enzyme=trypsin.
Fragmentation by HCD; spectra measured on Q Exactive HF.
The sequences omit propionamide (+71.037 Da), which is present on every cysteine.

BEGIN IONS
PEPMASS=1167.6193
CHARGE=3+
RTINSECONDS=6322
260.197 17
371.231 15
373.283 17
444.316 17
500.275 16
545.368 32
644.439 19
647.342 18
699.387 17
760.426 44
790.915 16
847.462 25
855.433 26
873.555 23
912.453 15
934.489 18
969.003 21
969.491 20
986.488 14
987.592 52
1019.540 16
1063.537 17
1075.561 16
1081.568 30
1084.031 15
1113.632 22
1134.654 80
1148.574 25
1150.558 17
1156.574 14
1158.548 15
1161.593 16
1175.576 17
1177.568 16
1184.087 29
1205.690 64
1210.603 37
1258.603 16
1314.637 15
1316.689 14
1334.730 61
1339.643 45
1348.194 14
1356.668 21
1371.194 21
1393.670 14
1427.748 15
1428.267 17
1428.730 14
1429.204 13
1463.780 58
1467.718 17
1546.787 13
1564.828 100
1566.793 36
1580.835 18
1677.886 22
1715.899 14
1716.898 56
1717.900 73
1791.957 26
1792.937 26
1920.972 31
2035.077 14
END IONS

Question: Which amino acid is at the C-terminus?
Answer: It is lysine (K).

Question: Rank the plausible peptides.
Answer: KIEEFLSSFEEKIENLTEEAFNTQVTALIK (prob. 0.90)

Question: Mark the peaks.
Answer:
260.197  y2
371.231  b3
373.283  y3
444.316  y4
500.275  b4
545.368  y5
644.439  y6
647.342  b5
760.426  b6
790.915  b13++
847.462  b7
855.433  b14++
873.555  y8
912.453  b15++
934.489  b8
969.003  b16++
987.592  y9
1019.540  b17++
1063.537  b9-H2O
1081.568  b9
1084.031  b18++
1134.654  y10
1148.574  b19++
1161.593  parent-H2O+++
1175.576  b20-NH3++
1184.087  b20++
1205.690  y11
1210.603  b10
1314.637  b22++
1334.730  y12
1339.643  b11
1356.668  b23-NH3++
1371.194  y24++
1427.748  y25++
1429.204  b24++
1463.780  y13
1467.718  b12
1546.787  y14-H2O
1564.828  y14
1580.835  b13
1677.886  y15
1791.957  y16
1920.972  y17

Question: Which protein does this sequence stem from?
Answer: Nardilysin (NRDC, O43847), residues 994 to 1023.